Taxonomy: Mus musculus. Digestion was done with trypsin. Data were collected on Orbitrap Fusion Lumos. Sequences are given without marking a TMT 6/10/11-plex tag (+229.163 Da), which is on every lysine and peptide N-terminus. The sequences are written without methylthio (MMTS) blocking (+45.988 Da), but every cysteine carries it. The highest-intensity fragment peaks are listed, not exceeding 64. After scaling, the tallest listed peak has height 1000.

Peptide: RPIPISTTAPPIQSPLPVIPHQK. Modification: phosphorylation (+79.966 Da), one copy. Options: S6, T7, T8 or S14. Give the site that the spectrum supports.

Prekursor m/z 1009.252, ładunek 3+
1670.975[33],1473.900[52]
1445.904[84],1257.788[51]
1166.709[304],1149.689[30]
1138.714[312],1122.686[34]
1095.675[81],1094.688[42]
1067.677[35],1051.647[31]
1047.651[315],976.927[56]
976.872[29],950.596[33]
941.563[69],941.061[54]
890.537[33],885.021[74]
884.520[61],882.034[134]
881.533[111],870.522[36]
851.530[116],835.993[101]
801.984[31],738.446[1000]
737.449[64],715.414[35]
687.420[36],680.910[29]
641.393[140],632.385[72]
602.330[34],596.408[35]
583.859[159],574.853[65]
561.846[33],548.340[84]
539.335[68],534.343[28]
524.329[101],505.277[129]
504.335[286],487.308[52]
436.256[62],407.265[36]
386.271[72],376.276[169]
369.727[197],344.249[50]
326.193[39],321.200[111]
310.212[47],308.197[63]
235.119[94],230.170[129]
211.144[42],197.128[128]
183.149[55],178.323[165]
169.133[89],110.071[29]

Modification at S14 explains b8^2 at 548.340, b9^2 at 583.859 and b9 at 1166.709; modification at T8 does not. The site that agrees with b8^2 at 548.340, b9^2 at 583.859 and b9 at 1166.709 is S14 and not T7. Ion evidence (b8^2 at 548.340, b9^2 at 583.859 and b9 at 1166.709) fits S14, not S6. The modification is placed on S14, which gives RPIPISTTAPPIQS(ph)PLPVIPHQK.

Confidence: 99%
Peak identities:
immonium H: 110.071
internal PV-CO: 169.133
internal PI-CO: 183.149
internal PV: 197.128
internal PI: 211.144
cleaved tag: 230.170
internal PH: 235.119
internal PIP: 308.197
internal LPV: 310.212
y3^2: 321.200
y4^2: 369.727
y1: 376.276
b1: 386.271
internal PLPV: 407.265
internal PPIQ: 436.256
y2-NH3: 487.308
y2: 504.335
y7^2: 524.329
b8-H2O^2: 539.335
b8^2: 548.340
b9-H2O^2: 574.853
b9^2: 583.859
b3: 596.408
b10^2: 632.385
y3: 641.393
b11^2: 680.910
b12^2: 737.449
y4: 738.446
b14-H3PO4^2: 835.993
y5: 851.530
y14-H3PO4^2: 881.533
y14-H3PO4^2 isotope: 882.034
b15-H3PO4^2: 884.520
b15-H3PO4^2 isotope: 885.021
b16-H3PO4^2: 941.061
b16-H3PO4^2 isotope: 941.563
y6: 950.596
y7: 1047.651
a8: 1067.677
b8: 1095.675
a9: 1138.714
b9-NH3: 1149.689
b9: 1166.709
y9: 1257.788
a12: 1445.904
b12: 1473.900
b14-H3PO4: 1670.975